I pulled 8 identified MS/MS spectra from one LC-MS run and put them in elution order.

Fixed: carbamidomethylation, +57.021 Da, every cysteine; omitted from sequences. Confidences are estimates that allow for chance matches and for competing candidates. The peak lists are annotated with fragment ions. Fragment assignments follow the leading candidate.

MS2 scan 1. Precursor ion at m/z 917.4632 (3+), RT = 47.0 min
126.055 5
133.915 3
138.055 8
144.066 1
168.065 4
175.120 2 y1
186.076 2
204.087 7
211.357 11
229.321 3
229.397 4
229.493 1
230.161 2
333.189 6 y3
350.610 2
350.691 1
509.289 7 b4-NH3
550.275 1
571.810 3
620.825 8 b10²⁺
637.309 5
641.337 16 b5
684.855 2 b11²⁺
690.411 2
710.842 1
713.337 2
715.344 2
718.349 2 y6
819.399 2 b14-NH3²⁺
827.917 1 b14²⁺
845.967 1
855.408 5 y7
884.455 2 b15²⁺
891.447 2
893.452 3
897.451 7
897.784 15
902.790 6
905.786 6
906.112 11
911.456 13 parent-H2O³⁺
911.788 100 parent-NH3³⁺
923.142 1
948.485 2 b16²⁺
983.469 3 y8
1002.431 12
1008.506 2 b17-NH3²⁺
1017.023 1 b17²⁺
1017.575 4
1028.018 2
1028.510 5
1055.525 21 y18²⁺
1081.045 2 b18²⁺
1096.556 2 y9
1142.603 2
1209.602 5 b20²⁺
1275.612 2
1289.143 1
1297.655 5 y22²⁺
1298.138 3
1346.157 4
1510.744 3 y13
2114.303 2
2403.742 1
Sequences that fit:
- RLQQDRLNSEQSQALQHQQETGR, probability 99%
Calculated monoisotopic mass: 2749.3604 Da
Bond coverage: 11 of 22
Taxon: Homo sapiens
Observed mass: 2749.368 Da

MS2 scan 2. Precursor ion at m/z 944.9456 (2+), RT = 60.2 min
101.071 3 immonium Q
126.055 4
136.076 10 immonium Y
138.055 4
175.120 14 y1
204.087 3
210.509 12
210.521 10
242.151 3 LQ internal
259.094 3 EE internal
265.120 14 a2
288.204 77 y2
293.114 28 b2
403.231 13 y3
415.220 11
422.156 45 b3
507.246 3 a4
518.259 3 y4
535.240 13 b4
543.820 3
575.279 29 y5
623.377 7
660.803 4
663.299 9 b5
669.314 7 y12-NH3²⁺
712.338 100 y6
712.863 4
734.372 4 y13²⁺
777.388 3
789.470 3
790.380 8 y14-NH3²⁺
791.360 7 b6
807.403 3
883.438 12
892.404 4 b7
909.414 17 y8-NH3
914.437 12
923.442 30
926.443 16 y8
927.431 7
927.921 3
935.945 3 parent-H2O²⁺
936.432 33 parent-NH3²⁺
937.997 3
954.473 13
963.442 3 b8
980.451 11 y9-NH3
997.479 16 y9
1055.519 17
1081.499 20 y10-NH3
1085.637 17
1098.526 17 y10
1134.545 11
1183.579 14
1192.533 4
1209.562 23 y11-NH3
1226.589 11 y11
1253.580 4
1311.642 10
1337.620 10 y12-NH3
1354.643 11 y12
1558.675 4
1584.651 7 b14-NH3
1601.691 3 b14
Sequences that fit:
- YEELQQTAGR(+0.98)HGDDLR, probability 99%
Calculated monoisotopic mass: 1887.8711 Da
Bond coverage: 13 of 15
Taxon: Homo sapiens
Observed mass: 1887.877 Da

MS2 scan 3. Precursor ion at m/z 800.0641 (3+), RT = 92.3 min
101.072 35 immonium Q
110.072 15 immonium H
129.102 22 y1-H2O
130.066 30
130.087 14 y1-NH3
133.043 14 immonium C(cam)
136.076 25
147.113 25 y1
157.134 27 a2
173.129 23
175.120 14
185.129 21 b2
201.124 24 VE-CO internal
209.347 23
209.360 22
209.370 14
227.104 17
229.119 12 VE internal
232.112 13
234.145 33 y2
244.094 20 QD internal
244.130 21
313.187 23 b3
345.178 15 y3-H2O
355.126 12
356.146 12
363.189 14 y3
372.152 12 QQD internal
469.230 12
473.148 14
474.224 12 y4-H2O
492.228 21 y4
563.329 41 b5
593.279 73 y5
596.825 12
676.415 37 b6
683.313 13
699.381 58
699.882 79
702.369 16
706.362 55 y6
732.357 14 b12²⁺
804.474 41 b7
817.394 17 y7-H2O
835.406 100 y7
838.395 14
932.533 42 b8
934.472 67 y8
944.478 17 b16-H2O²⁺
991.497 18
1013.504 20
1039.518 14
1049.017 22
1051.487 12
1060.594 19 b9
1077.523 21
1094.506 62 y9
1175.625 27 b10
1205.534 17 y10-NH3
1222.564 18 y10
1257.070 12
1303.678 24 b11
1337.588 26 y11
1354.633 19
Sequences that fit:
- LAQIHIQQQDQCVEITEESK isolated at M+1, probability 90%
Calculated monoisotopic mass: 2396.1642 Da
Bond coverage: 17 of 19
Taxon: Homo sapiens
Observed mass: 2397.170 Da (M+1 peak)

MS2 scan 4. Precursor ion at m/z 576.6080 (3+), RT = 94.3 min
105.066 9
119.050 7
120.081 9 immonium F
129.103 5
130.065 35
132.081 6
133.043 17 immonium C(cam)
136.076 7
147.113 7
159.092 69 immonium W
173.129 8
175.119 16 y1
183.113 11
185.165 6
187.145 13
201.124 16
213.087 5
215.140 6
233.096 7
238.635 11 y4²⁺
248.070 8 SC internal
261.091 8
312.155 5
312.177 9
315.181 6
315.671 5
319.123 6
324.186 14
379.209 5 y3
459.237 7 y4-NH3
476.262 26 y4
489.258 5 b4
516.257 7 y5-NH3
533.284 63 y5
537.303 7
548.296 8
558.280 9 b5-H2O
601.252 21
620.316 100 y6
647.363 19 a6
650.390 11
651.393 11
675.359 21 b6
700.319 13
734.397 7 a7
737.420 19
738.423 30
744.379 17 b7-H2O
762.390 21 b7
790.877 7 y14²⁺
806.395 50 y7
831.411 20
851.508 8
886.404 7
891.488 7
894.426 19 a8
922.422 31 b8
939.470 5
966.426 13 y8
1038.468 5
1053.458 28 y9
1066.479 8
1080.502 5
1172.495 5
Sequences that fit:
- FRANSVSCWSGPGFR, probability 99%
Calculated monoisotopic mass: 1726.7998 Da
Bond coverage: 10 of 14
Taxon: Homo sapiens
Observed mass: 1726.802 Da

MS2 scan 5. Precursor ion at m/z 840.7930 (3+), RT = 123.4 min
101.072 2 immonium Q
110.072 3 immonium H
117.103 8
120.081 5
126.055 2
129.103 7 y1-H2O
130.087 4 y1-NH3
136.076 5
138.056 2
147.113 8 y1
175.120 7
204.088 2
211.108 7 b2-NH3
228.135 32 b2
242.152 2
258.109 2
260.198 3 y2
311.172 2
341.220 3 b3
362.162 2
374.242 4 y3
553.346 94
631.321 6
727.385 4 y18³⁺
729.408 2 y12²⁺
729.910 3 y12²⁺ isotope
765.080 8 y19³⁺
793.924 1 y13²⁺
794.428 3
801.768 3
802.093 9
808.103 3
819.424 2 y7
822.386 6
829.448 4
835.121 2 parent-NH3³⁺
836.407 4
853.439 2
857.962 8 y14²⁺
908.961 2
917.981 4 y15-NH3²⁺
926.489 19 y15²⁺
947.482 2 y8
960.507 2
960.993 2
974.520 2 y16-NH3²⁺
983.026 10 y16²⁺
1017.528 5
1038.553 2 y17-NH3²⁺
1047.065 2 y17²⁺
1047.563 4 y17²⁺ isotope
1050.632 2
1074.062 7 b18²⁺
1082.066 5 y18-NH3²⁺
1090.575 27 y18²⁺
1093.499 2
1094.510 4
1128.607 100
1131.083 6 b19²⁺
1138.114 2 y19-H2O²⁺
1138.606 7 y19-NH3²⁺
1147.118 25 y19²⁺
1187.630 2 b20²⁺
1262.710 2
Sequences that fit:
- VQISQLHQEIQRLQSQTENLK, probability 99%
Calculated monoisotopic mass: 2519.3456 Da
Bond coverage: 13 of 20
Taxon: Homo sapiens
Observed mass: 2519.357 Da

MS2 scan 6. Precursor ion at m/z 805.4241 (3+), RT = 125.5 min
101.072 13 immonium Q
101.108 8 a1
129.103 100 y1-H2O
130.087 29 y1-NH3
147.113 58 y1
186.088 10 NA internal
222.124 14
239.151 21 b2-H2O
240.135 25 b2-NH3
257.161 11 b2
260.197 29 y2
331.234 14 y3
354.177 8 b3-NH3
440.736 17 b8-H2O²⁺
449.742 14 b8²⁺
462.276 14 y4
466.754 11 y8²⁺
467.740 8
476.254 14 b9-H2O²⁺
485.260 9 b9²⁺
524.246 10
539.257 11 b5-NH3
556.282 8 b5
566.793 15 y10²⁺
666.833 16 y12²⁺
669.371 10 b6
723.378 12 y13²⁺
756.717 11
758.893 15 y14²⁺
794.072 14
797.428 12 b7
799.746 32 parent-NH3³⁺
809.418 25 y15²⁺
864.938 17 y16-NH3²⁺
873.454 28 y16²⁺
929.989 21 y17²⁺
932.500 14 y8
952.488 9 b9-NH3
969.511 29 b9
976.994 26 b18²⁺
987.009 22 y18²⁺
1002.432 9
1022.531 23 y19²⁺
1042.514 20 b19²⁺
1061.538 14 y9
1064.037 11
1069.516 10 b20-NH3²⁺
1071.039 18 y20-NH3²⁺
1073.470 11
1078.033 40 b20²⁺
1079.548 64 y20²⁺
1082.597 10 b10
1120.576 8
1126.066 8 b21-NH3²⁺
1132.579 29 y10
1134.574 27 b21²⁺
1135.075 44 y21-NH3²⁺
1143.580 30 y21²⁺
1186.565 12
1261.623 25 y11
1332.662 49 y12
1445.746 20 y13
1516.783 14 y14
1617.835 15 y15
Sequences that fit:
- KQNANLQTAIAEAEQRGEMALK, probability 99%
Calculated monoisotopic mass: 2413.2384 Da
Bond coverage: 18 of 21
Taxon: Homo sapiens
Observed mass: 2413.250 Da

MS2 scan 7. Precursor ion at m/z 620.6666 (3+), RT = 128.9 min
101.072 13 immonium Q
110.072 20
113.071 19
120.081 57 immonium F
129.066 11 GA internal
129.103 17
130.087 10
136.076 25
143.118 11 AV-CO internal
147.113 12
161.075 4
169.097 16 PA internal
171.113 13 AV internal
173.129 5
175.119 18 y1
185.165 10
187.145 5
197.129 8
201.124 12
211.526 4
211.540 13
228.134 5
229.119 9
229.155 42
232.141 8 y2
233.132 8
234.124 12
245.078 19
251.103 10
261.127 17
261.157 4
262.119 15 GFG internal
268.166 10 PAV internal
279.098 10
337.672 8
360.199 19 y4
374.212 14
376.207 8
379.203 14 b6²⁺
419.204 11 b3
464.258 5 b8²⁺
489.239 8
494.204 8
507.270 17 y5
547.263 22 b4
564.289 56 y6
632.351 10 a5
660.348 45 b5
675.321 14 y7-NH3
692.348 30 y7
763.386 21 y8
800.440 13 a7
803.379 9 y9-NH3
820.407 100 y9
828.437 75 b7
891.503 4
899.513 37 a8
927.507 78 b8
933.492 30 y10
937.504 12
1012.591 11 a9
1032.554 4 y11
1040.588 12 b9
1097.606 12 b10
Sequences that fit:
- RFDQLPAVLGAQGFGAGR, probability 99%
Calculated monoisotopic mass: 1858.9802 Da
Bond coverage: 14 of 17
Taxon: Homo sapiens
Observed mass: 1858.978 Da

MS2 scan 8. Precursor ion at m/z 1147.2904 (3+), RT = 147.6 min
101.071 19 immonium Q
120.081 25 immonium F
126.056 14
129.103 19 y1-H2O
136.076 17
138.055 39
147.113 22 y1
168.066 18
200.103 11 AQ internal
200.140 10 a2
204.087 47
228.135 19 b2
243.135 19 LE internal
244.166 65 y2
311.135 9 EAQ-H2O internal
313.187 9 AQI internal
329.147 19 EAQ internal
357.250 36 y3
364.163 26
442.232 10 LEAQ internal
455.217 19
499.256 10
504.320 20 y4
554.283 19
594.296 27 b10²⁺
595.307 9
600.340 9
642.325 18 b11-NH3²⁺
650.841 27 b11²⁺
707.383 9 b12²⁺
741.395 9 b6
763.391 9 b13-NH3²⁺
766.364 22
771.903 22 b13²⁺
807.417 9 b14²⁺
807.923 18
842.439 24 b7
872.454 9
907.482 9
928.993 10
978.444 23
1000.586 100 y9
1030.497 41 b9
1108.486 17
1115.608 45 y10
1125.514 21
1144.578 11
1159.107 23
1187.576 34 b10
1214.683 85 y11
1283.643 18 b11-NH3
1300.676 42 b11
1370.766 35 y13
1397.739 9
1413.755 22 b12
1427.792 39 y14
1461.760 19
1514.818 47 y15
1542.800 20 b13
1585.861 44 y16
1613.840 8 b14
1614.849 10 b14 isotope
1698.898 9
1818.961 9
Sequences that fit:
- NLIDRETGMR(+0.98)LLEAQIASGGVVDPVNSVFLPK, probability 90%
Calculated monoisotopic mass: 3438.8181 Da
Bond coverage: 20 of 31
Taxon: Homo sapiens
Observed mass: 3438.849 Da

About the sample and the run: Sample species: Homo sapiens. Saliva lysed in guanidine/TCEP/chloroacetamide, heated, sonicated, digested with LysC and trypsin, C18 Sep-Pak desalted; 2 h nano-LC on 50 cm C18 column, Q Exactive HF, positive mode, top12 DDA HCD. Recorded for this sample: material: stimulated saliva; extract: LysC and trypsin digest; method: nano-LC C18 reversed phase, Q Exactive HF, top12 DDA HCD. enzyme=trypsin. Fragmentation by HCD.